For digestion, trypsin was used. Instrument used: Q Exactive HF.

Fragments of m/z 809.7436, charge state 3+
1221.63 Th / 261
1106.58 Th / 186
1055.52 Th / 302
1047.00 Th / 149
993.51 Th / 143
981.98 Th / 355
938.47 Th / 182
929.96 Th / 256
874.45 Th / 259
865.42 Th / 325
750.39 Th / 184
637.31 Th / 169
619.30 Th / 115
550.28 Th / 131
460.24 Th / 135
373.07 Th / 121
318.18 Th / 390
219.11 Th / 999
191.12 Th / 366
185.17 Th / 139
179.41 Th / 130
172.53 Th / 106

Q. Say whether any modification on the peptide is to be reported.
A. Negative.

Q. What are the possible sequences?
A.
1. FAVFSQGNQQVDIKDLSNSTTK	99%

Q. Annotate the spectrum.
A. a2 at 191.12, b2 at 219.11, b3 at 318.18, y5 at 550.28, y6-H2O at 619.30, y6 at 637.31, y7 at 750.39, y8 at 865.42, y16^2 at 874.45, y17-NH3^2 at 929.96, y17^2 at 938.47, y18^2 at 981.98, y9 at 993.51, y19-NH3^2 at 1047.00, y19^2 at 1055.52, y11 at 1221.63

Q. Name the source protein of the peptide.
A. Coatomer subunit alpha (ASPBRDRAFT_196184, A0A1L9UK38), residues 436 to 457.

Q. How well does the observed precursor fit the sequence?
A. Taking 809.7432 as the calculated m/z, the error equals +0.5 ppm.

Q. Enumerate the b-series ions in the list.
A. b2 and b3.